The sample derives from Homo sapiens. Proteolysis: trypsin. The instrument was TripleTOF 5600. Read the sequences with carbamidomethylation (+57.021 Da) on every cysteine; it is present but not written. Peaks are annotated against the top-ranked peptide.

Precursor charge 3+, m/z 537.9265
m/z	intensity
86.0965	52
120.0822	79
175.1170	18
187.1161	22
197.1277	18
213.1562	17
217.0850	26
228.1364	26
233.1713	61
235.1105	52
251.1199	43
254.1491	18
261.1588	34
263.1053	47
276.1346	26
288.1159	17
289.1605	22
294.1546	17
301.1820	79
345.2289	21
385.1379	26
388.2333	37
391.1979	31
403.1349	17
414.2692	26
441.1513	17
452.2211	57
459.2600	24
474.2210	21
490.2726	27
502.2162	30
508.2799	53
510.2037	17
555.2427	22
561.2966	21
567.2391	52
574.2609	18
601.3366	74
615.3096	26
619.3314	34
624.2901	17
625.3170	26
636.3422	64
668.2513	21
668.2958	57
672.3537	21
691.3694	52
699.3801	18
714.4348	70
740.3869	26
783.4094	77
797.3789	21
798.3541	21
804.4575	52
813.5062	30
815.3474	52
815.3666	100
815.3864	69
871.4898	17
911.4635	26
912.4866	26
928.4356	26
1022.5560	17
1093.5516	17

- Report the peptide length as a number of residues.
  The peptide has 14 residues.

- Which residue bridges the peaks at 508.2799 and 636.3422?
  Gap of 128.0623 observed, consistent with residue mass 128.0586 for glutamine (Q).

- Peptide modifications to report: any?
  No, nothing to report.

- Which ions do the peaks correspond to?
  175.1170 → y1
345.2289 → y3
508.2799 → y4
636.3422 → y5
783.4094 → y6
911.4635 → y7
217.0850 → b2
288.1159 → b3
502.2162 → b5
490.2726 → y4-18
619.3314 → y5-17
1093.5516 → y9-17
385.1379 → b4-18
555.2427 → b6-18
120.0822 → Imm-F

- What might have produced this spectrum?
  SEADVAQQFQYAVR (confidence 0.99)

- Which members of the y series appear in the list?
  y1, y3, y4, y5, y6 and y7.